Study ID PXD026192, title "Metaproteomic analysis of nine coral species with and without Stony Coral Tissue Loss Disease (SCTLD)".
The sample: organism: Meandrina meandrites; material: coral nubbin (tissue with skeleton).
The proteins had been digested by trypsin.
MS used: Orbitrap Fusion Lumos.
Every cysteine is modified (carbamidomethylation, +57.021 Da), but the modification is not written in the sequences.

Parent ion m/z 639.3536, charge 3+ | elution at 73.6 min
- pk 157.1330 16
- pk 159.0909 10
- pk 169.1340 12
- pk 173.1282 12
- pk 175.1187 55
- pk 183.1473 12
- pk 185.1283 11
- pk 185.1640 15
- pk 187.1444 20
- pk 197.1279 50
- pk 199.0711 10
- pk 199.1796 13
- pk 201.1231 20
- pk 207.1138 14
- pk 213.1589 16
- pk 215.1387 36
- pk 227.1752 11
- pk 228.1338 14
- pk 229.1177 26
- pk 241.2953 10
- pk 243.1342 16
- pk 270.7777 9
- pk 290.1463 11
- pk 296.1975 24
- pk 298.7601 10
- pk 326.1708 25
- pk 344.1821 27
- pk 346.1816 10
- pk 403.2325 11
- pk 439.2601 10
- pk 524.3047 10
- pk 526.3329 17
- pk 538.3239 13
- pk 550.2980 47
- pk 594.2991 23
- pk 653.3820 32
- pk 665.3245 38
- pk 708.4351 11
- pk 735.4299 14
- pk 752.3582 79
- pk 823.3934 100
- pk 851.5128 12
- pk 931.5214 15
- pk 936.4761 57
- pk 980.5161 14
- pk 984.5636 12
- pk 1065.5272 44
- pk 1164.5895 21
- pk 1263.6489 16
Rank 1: LTELPVVVELASDFLDR
Est. probability: 0.99
Other possibilities: none
Modifications: none; Chemical formula: C87H142N20O28; Intensity explained: 73%; Backbone bonds with an ion: 13 of 16; Observed mass: 1915.039 Da; Termini: one end was not made by the enzyme
Annotation: y1 +R at 175.1187; y2 +D at 290.1463; y3 +L at 403.2325; y4 +F at 550.2980; y5 +D at 665.3245; y6 +S at 752.3582; y7 +A at 823.3934; y8 +L at 936.4761; y9 +E at 1065.5272; y10 +V at 1164.5895; y11 +V at 1263.6489; b2 +LT at 215.1387; b3 +E at 344.1821; b6 +LPV at 653.3820; b8 +VV at 851.5128; b2-H2O at 197.1279; b3-H2O at 326.1708; b4-H2O at 439.2601; a2 at 187.1444; LA-CO internal at 157.1330; LA internal at 185.1283; VE-CO internal at 201.1231; VE internal at 229.1177; EL internal at 243.1342; PVV internal at 296.1975; PVVVE internal at 524.3047